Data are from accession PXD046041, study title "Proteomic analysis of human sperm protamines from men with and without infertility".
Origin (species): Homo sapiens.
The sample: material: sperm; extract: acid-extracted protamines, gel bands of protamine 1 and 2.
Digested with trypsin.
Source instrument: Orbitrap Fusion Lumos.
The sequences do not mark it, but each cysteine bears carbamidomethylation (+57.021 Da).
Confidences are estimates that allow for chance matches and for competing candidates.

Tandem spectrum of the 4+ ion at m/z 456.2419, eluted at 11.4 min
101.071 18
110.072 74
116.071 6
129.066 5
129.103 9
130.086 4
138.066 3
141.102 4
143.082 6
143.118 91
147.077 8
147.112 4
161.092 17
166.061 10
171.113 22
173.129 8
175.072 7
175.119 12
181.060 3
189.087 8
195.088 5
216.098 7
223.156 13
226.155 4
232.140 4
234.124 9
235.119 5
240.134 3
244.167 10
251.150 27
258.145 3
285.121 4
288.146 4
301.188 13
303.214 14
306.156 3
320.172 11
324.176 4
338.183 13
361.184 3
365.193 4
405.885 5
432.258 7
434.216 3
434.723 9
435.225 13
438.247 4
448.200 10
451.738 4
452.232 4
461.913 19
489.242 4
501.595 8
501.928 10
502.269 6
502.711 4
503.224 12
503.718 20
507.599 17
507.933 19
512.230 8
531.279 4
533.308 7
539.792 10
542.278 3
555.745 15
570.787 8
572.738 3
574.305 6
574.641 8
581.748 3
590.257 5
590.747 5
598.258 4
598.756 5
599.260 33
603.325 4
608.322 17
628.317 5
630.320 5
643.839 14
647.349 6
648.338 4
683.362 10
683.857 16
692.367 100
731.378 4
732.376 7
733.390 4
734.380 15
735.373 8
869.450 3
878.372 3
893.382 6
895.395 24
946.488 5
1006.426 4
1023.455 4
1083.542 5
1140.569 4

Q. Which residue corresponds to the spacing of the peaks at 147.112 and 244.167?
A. The spacing of 97.055 matches proline (P), whose residue mass is 97.053.

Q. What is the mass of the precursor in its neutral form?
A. Result 1820.938 Da; calc: (m/z − 1.00728) × 4.

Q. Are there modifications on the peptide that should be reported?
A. No reportable modification.

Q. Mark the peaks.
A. 147.112 y1, 244.167 y2, 301.188 y3, 438.247 y4, 539.792 y9++, 608.322 y10++, 405.885 y10+++, 643.839 y11++, 692.367 y12++, 461.913 y12+++, 507.599 y13+++, 574.305 y15+++, 189.087 b2, 507.933 b13+++, 129.103 y1-H2O, 130.086 y1-NH3, 226.155 y2-H2O, 531.279 y9-NH3++, 683.362 y12-H2O++, 683.857 b12-H2O++, 161.092 a2, 451.738 precursor-H2O++++, 306.156 int. HPA, 320.172 int. SLH-H2O, 338.183 int. SLH, 434.216 int. PAHQ, 101.071 imm. Q, 110.072 imm. H, 574.641 y15+++ isotope

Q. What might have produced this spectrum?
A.
- TSLHPAHQDRLQHGPK, 0.99

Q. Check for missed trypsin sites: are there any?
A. Missed cleavage count: 1; located after R10.

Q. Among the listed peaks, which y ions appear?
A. y1, y2, y3, y4, y9, y10, y11, y12, y13 and y15.